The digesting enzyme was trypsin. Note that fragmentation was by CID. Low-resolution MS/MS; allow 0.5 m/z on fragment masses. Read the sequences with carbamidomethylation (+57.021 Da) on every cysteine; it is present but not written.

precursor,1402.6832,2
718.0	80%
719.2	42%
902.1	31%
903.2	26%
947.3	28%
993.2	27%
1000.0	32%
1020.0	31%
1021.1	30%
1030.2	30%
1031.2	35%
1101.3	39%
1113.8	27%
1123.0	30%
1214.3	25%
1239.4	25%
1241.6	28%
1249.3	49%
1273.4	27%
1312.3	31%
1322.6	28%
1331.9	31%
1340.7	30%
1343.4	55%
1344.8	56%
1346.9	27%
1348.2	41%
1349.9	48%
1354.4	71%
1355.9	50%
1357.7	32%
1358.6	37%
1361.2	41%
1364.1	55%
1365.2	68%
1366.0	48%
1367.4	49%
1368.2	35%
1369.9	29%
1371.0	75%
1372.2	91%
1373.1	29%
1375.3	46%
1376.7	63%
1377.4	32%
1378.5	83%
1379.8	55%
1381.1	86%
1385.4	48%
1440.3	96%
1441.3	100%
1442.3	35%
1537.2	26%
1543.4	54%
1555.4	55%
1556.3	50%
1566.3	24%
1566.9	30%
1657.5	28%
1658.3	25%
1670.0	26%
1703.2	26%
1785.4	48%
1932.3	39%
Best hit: DSNLMAQLFQTDPELAQAISGGDLNR 0.90
Chemical formula: C118H190N34O43S
Matched intensity: 25%
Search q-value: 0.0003
Order not shown by the fragments: D1-F9, Q10-T11, A18-I19, S20-R26
Peak annotations: y7 (718.0), y9 (902.1), y10 (1030.2), y11 (1101.3), y12 (1214.3), y13 (1343.4), y14 (1440.3), y15 (1555.4), b9 (1020.0), b11 (1249.3), y7 isotope (719.2), y14 isotope (1441.3), y15 isotope (1556.3)